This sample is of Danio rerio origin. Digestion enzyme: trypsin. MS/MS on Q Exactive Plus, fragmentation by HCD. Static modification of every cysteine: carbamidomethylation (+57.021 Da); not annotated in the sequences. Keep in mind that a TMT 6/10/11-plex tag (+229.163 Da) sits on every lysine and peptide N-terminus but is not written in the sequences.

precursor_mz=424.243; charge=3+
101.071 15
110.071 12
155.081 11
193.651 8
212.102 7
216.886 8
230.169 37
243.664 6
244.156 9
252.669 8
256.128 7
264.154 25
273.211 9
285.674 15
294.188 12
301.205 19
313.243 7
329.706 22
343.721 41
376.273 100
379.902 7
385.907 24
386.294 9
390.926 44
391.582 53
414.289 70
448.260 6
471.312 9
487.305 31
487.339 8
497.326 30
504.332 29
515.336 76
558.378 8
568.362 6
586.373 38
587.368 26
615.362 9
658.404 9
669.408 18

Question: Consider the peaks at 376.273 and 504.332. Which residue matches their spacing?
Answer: The residue mass of glutamine (Q) is 128.059, which matches the gap of 128.059.

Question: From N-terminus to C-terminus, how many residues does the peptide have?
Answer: 7 residues in total.

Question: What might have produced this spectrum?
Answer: AVSVT[+79.9663]QK
Assignment confidence: 98%
Alternative assignments: none

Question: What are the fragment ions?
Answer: 376.273 (y1), 504.332 (y2), 252.669 (y2++), 301.205 (b1), 487.305 (b3), 586.373 (b4), 244.156 (y2-NH3++), 587.368 (y3-H3PO4), 294.188 (y3-H3PO4++), 343.721 (y4-H3PO4++), 568.362 (b4-H2O), 669.408 (b5-H3PO4), 273.211 (a1), 558.378 (a4), 391.582 (precursor-H3PO4+++), 101.071 (immonium Q), 230.169 (whole tag)

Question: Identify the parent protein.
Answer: EIF-2-alpha kinase GCN2 isoform X1 (eif2ak4, A0AC58HPY6), residues 1407 to 1413.

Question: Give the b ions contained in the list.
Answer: b1, b3 and b4.